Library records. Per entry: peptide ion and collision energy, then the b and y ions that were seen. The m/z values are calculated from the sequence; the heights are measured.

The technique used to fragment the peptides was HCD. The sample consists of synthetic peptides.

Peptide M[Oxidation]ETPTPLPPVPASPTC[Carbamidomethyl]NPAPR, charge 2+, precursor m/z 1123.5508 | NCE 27
(272.172,5.00) <y2>
(277.085,13.00) <b2>
(378.133,17.00) <b3>
(440.262,5.00) <y4>
(554.305,2.00) <y5>
(576.233,15.00) <b5>
(673.286,1.00) <b6>
(714.335,1.00) <y6>
(730.869,75.00) <y14^2+>
(786.370,35.01) <b7>
(835.938,18.99) <y16^2+>
(883.423,2.00) <b8>
(886.462,2.00) <y17^2+>
(912.436,8.00) <y8>
(934.988,30.00) <y18^2+>
(985.512,11.00) <y19^2+>
(999.468,5.00) <y9>
(1070.505,2.00) <y10>
(1079.544,18.99) <b10>
(1167.557,56.01) <y11>
(1247.634,1.00) <b12>
(1266.626,2.00) <y12>
(1334.666,2.00) <b13>
(1363.679,9.00) <y13>
(1460.731,100.00) <y14>
(1670.868,21.00) <y16>
(1868.969,5.00) <y18>

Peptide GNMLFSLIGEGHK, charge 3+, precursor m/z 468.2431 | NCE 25
(147.113,3.00) <y1>
(172.072,30.00) <b2>
(264.132,3.00) <y5^2+>
(303.112,10.00) <b3>
(320.674,7.00) <y6^2+>
(341.193,6.00) <y3>
(377.216,6.00) <y7^2+>
(416.196,2.00) <b4>
(420.732,17.00) <y8^2+>
(470.236,4.00) <y4>
(494.267,100.00) <y9^2+>
(527.257,54.00) <y5>
(550.809,43.99) <y10^2+>
(616.329,37.99) <y11^2+>
(640.341,34.01) <y6>
(753.425,15.00) <y7>
(840.457,25.00) <y8>
(987.526,14.00) <y9>

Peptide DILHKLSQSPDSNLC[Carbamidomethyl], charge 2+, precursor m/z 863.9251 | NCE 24
(179.048,18.99) <y1>
(229.118,9.00) <b2>
(292.133,22.00) <y2>
(342.202,3.00) <b3>
(406.175,6.00) <y3>
(479.261,16.00) <b4>
(493.208,10.00) <y4>
(607.356,13.00) <b5>
(617.825,6.00) <b11^2+>
(661.341,6.00) <b12^2+>
(693.328,22.00) <y12^2+>
(705.287,37.01) <y6>
(718.362,49.00) <b13^2+>
(720.440,21.00) <b6>
(749.870,21.00) <y13^2+>
(774.904,100.00) <b14^2+>
(792.319,30.00) <y7>
(806.412,6.00) <y14^2+>
(807.472,8.00) <b7>
(920.378,5.00) <y8>
(935.531,20.00) <b8>
(1007.410,9.00) <y9>
(1022.563,24.00) <b9>
(1120.494,5.00) <y10>
(1234.643,9.00) <b11>
(1248.589,8.00) <y11>
(1321.675,5.00) <b12>
(1385.648,4.00) <y12>
(1435.718,8.00) <b13>
(1548.802,3.00) <b14>

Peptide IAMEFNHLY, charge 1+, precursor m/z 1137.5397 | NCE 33
(185.128,8.00) <b2>
(295.165,5.00) <y2>
(316.169,7.00) <b3>
(432.224,50.98) <y3>
(445.212,16.00) <b4>
(546.267,18.99) <y4>
(592.280,9.00) <b5>
(693.336,12.00) <y5>
(706.323,17.00) <b6>
(822.378,6.00) <y6>
(843.382,100.00) <b7>
(953.419,7.00) <y7>
(956.466,39.99) <b8>
(1024.456,3.00) <y8>

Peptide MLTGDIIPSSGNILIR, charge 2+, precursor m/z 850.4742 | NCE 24
(175.119,2.00) <y1>
(245.132,6.00) <b2>
(346.180,1.00) <b3>
(401.287,1.00) <y3>
(403.201,1.00) <b4>
(478.780,3.00) <y9^2+>
(518.228,9.00) <b5>
(535.322,1.00) <y10^2+>
(631.312,18.99) <b6>
(685.436,1.00) <y6>
(744.396,14.00) <b7>
(772.468,2.00) <y7>
(859.500,2.00) <y8>
(956.552,100.00) <y9>
(1069.636,17.00) <y10>
(1182.720,4.00) <y11>
(1297.747,2.00) <y12>
(1354.769,3.00) <y13>
(1455.817,3.00) <y14>

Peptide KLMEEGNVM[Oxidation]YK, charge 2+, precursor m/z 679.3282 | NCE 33
(147.113,46.66) <y1>
(242.186,36.66) <b2>
(310.176,63.30) <y2>
(373.227,23.33) <b3>
(401.692,3.33) <b7^2+>
(457.212,63.30) <y3>
(502.269,13.33) <b4>
(556.280,16.66) <y4>
(631.312,10.00) <b5>
(670.323,16.66) <y5>
(688.333,6.67) <b6>
(727.344,50.00) <y6>
(802.376,36.66) <b7>
(856.387,46.66) <y7>
(901.445,43.33) <b8>
(985.430,53.34) <y8>
(1048.480,13.33) <b9>
(1116.470,100.00) <y9>
(1211.543,3.33) <b10>
(1229.554,36.66) <y10>

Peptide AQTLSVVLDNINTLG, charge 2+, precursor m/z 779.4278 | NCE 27
(189.123,68.02) <y2>
(200.103,100.00) <b2>
(290.171,27.00) <y3>
(301.151,93.02) <b3>
(404.214,31.01) <y4>
(414.235,31.01) <b4>
(501.267,36.01) <b5>
(600.335,64.01) <b6>
(699.404,52.00) <b7>
(812.488,24.00) <b8>
(859.452,24.00) <y8>
(927.515,20.00) <b9>
(958.520,34.01) <y9>
(1041.557,26.00) <b10>
(1154.642,58.98) <b11>
(1369.732,30.00) <b13>

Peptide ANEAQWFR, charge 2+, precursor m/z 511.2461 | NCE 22
(175.119,25.00) <y1>
(186.087,93.99) <b2>
(315.130,56.98) <b3>
(318.666,3.00) <y4^2+>
(322.187,43.99) <y2>
(354.185,1.00) <y5^2+>
(386.167,27.00) <b4>
(418.706,7.00) <y6^2+>
(475.728,29.00) <y7^2+>
(508.267,95.02) <y3>
(514.226,13.00) <b5>
(636.325,100.00) <y4>
(700.305,6.00) <b6>
(707.362,89.99) <y5>
(836.405,81.98) <y6>
(847.373,3.00) <b7>
(950.448,3.00) <y7>